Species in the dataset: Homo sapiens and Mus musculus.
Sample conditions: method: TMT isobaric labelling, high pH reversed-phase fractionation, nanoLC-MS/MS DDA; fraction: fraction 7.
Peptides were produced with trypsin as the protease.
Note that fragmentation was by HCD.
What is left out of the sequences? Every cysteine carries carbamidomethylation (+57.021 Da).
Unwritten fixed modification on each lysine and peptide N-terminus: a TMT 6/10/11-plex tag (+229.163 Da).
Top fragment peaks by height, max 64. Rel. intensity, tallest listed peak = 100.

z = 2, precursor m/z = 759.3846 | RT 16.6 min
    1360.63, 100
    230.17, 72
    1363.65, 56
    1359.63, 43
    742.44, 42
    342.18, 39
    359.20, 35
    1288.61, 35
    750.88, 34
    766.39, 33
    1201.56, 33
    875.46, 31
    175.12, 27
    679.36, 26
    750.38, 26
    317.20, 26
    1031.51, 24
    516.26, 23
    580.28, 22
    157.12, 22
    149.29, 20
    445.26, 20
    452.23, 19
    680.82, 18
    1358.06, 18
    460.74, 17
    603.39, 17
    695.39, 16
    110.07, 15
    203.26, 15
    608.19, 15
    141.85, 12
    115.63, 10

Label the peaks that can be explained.
175.12 (y1), 359.20 (y3), 1201.56 (y10), 317.20 (b1), 445.26 (b2), 679.36 (b4), 766.39 (b5), 452.23 (b6^2), 1031.51 (b7), 516.26 (b7^2), 580.28 (b8^2), 342.18 (y3-17), 750.38 (precursor-18^2), 750.88 (precursor-17^2), 110.07 (imm H), 230.17 (tag ion)

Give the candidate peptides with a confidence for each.
SQSFSHQQPSR, near certain

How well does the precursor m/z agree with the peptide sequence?
The theoretical value, m/z 759.3865, yields a relative error of -2.6 ppm.

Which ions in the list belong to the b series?
b1, b2, b4, b5, b6, b7 and b8.

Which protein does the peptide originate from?
Trafficking protein particle complex subunit 14 (TRAPPC14, Q8WVR3, Homo sapiens), residues 515 to 525 (other genes whose proteins hold it: 1).